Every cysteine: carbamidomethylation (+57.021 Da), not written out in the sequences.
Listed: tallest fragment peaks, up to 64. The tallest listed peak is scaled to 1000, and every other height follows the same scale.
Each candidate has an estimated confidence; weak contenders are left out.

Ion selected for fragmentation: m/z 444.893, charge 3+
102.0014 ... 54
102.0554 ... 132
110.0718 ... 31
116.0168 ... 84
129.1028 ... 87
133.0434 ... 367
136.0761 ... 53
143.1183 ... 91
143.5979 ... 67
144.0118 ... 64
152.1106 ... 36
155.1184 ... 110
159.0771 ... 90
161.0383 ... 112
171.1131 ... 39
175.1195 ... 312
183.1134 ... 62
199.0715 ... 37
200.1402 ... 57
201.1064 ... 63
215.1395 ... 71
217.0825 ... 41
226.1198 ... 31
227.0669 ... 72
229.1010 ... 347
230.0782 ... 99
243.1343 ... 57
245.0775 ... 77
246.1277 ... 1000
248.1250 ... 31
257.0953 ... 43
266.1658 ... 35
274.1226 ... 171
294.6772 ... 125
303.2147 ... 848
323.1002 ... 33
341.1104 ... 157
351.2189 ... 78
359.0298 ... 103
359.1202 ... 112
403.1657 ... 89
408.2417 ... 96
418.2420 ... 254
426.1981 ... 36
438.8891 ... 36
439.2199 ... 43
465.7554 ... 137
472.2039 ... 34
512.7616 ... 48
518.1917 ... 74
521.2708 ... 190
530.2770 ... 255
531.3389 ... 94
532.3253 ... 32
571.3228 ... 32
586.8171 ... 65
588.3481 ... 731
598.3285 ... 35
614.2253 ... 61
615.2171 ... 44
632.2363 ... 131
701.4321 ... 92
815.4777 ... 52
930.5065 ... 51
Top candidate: CLEDNLGIDKR
Confidence: 99%
Molecular formula: C54H93N17O20S; Calculated mass: 1331.6503 Da; Neutral mass: 1331.657 Da; Order not shown by the fragments: none
Explained peaks: 102.0554: immonium E, 133.0434: a1, 143.1183: int(LG-CO), 143.5979: y2-NH3²⁺, 152.1106: y2²⁺, 171.1131: int(LG), 175.1195: y1, 215.1395: int(LE-CO), 217.0825: int(ED-CO), 227.0669: int(ED-H2O), 230.0782: int(DN), 243.1343: int(LE), 245.0775: int(ED), 246.1277: a2, 266.1658: y4²⁺, 274.1226: b2, 294.6772: y5²⁺, 303.2147: y2, 341.1104: int(EDN-H2O), 351.2189: y6²⁺, 359.1202: int(EDN), 403.1657: b3, 408.2417: y7²⁺, 418.2420: y3, 438.8891: precursor-H2O³⁺, 439.2199: precursor-NH3³⁺, 465.7554: y8²⁺, 472.2039: int(LEDN), 518.1917: b4, 521.2708: y9-H2O²⁺, 530.2770: y9²⁺, 571.3228: y5-NH3, 586.8171: y10²⁺, 588.3481: y5, 614.2253: b5-H2O, 632.2363: b5, 701.4321: y6, 815.4777: y7, 930.5065: y8

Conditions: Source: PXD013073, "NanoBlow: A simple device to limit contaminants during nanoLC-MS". Sample species: Mus musculus. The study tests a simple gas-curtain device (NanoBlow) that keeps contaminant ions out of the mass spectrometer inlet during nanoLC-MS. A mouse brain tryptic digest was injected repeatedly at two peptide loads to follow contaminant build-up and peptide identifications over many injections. Experimental condition: material: brain tryptic digest; dose: 100 ng peptide injected. Protease used: trypsin. Precursors were fragmented using HCD; instrument: Q Exactive.